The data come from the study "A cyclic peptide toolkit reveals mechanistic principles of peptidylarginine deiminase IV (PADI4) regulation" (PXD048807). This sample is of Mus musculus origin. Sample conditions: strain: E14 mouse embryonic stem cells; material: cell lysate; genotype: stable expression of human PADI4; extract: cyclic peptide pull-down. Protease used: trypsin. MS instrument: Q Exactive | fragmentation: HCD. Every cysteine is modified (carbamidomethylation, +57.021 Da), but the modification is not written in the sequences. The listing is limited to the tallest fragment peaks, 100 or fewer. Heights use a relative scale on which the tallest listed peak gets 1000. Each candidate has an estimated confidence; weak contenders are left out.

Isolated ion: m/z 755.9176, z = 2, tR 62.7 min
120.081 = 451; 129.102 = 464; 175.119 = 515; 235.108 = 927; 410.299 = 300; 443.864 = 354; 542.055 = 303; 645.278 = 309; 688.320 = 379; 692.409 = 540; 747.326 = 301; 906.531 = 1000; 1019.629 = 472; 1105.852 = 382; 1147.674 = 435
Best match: DFTGAITLLEFKR
Confidence in the match: probable
Modified residues: none | Precursor error: +1.0 ppm | Intensity explained: 66% | Bonds covered: 5 of 12 | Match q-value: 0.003 | Protein match: Intraflagellar transport protein 56 (Ift56, Q8BS45) | Protein positions: 38-50 | Order taken from the database: D1-T3, G4-A5, T7-L8, L9-K12
Peaks accounted for: 175.119: y1 | 692.409: y5 | 906.531: y7 | 1019.629: y8 | 1147.674: y10 | 688.320: b7-H2O | 235.108: a2 | 120.081: imm(F)